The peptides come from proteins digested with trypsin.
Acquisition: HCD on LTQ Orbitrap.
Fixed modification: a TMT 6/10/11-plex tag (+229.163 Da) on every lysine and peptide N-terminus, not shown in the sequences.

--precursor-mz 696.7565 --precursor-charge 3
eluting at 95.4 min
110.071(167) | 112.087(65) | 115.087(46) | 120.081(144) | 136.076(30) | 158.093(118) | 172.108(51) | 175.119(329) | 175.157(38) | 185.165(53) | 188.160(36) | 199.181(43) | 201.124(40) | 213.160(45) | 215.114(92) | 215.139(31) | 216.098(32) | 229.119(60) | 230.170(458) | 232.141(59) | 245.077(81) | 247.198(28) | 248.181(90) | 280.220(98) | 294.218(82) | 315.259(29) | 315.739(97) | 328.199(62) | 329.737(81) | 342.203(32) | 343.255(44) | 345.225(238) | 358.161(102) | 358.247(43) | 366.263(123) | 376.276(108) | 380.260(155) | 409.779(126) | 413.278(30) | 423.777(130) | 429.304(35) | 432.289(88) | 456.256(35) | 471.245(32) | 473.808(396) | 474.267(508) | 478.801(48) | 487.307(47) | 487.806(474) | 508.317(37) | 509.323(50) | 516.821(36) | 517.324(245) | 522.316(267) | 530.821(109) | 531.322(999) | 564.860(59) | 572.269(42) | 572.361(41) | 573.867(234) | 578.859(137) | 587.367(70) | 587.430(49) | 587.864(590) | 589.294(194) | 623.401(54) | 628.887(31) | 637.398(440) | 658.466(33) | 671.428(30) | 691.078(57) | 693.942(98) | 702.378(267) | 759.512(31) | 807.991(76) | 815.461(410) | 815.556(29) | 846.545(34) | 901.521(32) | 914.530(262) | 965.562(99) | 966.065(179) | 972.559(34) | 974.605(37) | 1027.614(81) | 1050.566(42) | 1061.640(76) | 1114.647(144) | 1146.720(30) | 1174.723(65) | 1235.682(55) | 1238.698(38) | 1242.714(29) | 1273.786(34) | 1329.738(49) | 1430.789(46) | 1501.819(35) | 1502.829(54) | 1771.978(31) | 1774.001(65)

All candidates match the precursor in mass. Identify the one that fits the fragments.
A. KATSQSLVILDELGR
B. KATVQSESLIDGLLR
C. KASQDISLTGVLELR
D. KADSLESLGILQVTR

Selected: A, KATSQSLVILDELGR. Matched ions (b and y): 32 for A, 10 for B, 7 for C and 8 for D.

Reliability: 99%
Ions assigned: [(112.087, "imm(R-NH3)"), (158.093, "y1-NH3"), (175.119, "y1"), (185.165, "internal-LV-CO"), (201.124, "internal-SL"), (213.160, "internal-LV"), (215.114, "y2-NH3"), (216.098, "internal-SQ"), (229.119, "internal-LD"), (230.170, "intact tag"), (232.141, "y2"), (245.077, "internal-DE"), (294.218, "b1²⁺"), (328.199, "y3-NH3"), (329.737, "b2²⁺"), (342.203, "internal-ILD"), (345.225, "y3"), (358.161, "internal-LDE"), (380.260, "b3²⁺"), (413.278, "internal-SLVI"), (423.777, "b4²⁺"), (456.256, "y4-H2O"), (471.245, "internal-ILDE"), (474.267, "y4"), (478.801, "b5-H2O²⁺"), (487.806, "b5²⁺"), (522.316, "b6-H2O²⁺"), (531.322, "b6²⁺"), (572.269, "y5-NH3"), (578.859, "b7-H2O²⁺"), (587.430, "b1"), (587.864, "b7²⁺"), (589.294, "y5"), (628.887, "b8-NH3²⁺"), (637.398, "b8²⁺"), (658.466, "b2"), (691.078, "precursor-NH3³⁺"), (693.942, "b9²⁺"), (702.378, "y6"), (759.512, "b3"), (807.991, "b11²⁺"), (815.461, "y7"), (846.545, "b4"), (914.530, "y8"), (974.605, "b5"), (1027.614, "y9"), (1061.640, "b6"), (1114.647, "y10"), (1146.720, "a7"), (1174.723, "b7"), (1242.714, "y11"), (1273.786, "b8"), (1329.738, "y12"), (1430.789, "y13"), (1501.819, "y14"), (1502.829, "y14 iso1")]